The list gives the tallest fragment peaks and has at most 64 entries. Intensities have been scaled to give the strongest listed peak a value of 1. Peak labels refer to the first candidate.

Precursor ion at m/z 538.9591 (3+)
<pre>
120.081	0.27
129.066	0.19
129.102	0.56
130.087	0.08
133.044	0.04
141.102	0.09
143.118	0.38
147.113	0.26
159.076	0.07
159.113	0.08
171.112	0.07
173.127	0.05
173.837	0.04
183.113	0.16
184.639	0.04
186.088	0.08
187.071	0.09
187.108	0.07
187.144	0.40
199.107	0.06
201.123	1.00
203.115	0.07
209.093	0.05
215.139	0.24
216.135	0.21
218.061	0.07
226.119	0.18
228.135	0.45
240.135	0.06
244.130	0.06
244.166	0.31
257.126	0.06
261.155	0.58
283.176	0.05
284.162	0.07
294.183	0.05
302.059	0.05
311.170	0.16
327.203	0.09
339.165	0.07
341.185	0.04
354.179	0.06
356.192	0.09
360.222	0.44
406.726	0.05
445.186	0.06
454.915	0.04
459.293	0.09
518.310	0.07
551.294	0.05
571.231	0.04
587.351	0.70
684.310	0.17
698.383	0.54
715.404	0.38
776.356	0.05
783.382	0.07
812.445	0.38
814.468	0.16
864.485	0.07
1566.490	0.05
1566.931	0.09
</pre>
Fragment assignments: 129.066 (b2) | 129.102 (y1-H2O) | 130.087 (y1-NH3) | 133.044 (imm(C(cam))) | 147.113 (y1) | 186.088 (b3) | 228.135 (internal GAV) | 244.130 (y2-NH3) | 257.126 (internal QGA) | 261.155 (y2) | 294.183 (y6²⁺) | 327.203 (internal VVQ) | 356.192 (internal VQGA) | 360.222 (y3) | 445.186 (b5) | 459.293 (y4) | 587.351 (y6) | 684.310 (b8-H2O) | 698.383 (y7-NH3) | 715.404 (y7) | 783.382 (b9-H2O) | 814.468 (y8)
First choice: GAGC[+57.0215]VGLSVVQGAVVNK [0.99]
PTMs: carbamidomethylation on C4; Calculated monoisotopic mass: 1613.8559 Da; Mass error: -0.3 ppm; Matched intensity: 49%; Backbone bonds with an ion: 10 of 16; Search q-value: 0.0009; From protein: S-(hydroxymethyl)glutathione dehydrogenase (BJF96_g2652, A0A2J8FS23); Position in protein: 202-218; Taxon: Verticillium dahliae; Observed mass: 1613.855 Da; Termini: one end was not made by the enzyme; Order taken from the database: G1-A2, C4-V5, G6-V9, G12-A13

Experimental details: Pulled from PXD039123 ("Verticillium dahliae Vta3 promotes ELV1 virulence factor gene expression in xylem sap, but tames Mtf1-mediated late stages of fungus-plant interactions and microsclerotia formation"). The sample material stems from Verticillium dahliae JR2. Sample conditions: strain: JR2; material: mycelium; medium: potato dextrose medium; time: 5 days growth; extract: GFP-Trap pull-down eluate. Digested with trypsin. Which instrument? Q Exactive HF. Charge deconvolution was applied to those fragments whose charge was readable.